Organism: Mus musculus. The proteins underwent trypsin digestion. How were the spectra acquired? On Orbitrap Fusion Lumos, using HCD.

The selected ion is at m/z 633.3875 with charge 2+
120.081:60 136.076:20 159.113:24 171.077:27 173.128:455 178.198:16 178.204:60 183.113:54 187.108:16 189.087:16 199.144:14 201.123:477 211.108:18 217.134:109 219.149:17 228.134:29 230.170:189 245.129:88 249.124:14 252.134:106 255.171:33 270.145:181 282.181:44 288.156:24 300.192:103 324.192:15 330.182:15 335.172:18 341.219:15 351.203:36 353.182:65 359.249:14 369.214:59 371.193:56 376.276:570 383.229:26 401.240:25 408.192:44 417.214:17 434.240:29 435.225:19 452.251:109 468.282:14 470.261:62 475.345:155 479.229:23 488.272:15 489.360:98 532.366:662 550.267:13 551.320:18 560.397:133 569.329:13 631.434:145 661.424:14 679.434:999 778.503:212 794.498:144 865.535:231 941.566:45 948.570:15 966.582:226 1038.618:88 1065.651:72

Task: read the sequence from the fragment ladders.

Precursor at m/z 633.3875 and 2+, hence neutral mass 1264.760 Da.

Reading the y ions from the C-terminus, with water plus a proton (19.018) as the start:
y1 376.276: +357.258 = K(+229.16)
y2 475.345: +99.069 = V
y3 532.366: +57.021 = G
y4 679.434: +147.068 = F
y5 778.503: +99.069 = V
y6 865.535: +87.032 = S
y7 966.582: +101.047 = T
y8 1065.651: +99.069 = V
What is left from the last y ion to MH+: 200.12 = possibly L/I + S, or T + V (order not shown)

b ladder as read from the N-terminus, with a proton (1.007) as the base:
b2 201.123: +200.116 = possibly L/I + S, or T + V (order not shown)
b3 300.192: +99.069 = V
b4 401.240: +101.048 = T
b5 488.272: +87.032 = S

Reading, N- to C-terminus: {200.116}VTSVFGVK(tmt) (unresolved stretches are given as masses).

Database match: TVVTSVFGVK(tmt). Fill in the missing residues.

TV weighs 200.116, for the gap of 200.116.
The whole peptide comes to 1264.759 Da, against 1264.760 measured.

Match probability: 99%
Ion assignments: 376.276 is y(1), 475.345 is y(2), 532.366 is y(3), 679.434 is y(4), 778.503 is y(5), 865.535 is y(6), 966.582 is y(7), 1065.651 is y(8), 201.123 is b(2), 300.192 is b(3), 401.240 is b(4), 488.272 is b(5), 359.249 is y(1)-NH3, 661.424 is y(4)-H2O, 948.570 is y(7)-H2O, 183.113 is b(2)-H2O, 282.181 is b(3)-H2O, 383.229 is b(4)-H2O, 470.261 is b(5)-H2O, 569.329 is b(6)-H2O, 173.128 is a(2), 159.113 is int. SV-CO, 171.077 is int. TS-H2O, 187.108 is int. SV, 189.087 is int. TS, 199.144 is int. VV, 270.145 is int. VTS-H2O, 288.156 is int. VTS, 435.225 is int. TSVF, 120.081 is immonium F, 230.170 is whole tag